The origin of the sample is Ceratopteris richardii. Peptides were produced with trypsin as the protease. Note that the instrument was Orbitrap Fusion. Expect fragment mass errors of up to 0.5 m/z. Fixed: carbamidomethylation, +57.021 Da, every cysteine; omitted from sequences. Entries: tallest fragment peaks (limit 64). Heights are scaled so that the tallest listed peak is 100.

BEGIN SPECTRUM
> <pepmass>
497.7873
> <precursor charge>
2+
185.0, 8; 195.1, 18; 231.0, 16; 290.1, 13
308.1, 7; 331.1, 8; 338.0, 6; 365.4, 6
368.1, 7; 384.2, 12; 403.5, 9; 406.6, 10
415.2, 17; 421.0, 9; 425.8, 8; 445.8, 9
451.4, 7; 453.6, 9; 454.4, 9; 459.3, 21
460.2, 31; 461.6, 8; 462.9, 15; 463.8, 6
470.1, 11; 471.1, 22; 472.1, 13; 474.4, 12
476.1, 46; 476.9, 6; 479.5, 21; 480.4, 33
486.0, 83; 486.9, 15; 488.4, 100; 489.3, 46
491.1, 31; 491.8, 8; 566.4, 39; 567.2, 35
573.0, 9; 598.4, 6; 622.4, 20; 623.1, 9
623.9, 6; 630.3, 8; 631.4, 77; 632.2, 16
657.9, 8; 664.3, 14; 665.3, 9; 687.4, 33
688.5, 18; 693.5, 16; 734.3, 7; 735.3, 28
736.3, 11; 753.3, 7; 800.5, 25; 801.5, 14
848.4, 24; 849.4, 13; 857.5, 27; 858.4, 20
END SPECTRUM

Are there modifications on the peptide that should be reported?
No, there is none to report.

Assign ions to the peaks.
331.1 (y3); 460.2 (y4); 630.3 (y6); 687.4 (y7); 800.5 (y8); 857.5 (y9); 195.1 (b2); 308.1 (b3); 365.4 (b4); 664.3 (b7); 735.3 (b8); 848.4 (b9); 290.1 (b3-H2O); 488.4 (p-H2O^2); 688.5 (y7 iso1); 736.3 (b8 iso1); 801.5 (y8 iso1); 849.4 (b9 iso1)

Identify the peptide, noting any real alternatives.
HGLGGLEAIK
Match confidence: 99%